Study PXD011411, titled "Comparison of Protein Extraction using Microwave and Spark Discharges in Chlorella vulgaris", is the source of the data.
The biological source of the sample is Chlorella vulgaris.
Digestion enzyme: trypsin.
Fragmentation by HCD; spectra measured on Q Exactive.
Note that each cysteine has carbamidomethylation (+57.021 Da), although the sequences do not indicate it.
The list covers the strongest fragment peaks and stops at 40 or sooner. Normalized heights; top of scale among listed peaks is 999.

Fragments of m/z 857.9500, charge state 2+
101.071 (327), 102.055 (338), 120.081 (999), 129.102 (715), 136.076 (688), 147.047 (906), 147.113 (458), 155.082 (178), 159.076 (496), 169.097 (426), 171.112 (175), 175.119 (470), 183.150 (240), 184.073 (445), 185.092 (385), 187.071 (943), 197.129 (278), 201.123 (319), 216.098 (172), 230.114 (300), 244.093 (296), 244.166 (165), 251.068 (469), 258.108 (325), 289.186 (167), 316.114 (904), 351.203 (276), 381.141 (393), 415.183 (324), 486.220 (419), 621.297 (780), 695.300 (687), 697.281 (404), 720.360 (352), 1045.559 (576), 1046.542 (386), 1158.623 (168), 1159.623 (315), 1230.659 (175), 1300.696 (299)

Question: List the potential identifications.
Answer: {"DAEVAALTEQVEAVAAK": "99%"}

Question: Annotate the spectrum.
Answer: 147.113 [y1], 289.186 [y3], 1045.559 [y10], 1158.623 [y11], 1300.696 [y13], 187.071 [b2], 316.114 [b3], 415.183 [b4], 486.220 [b5], 129.102 [y1-H2O], 201.123 [y2-NH3], 159.076 [a2], 101.071 [imm(Q)], 102.055 [imm(E)]

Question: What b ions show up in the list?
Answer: b2, b3, b4 and b5.

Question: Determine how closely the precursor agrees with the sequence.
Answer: The calculated m/z equals 857.9465; accordingly, the error equals +4.1 ppm.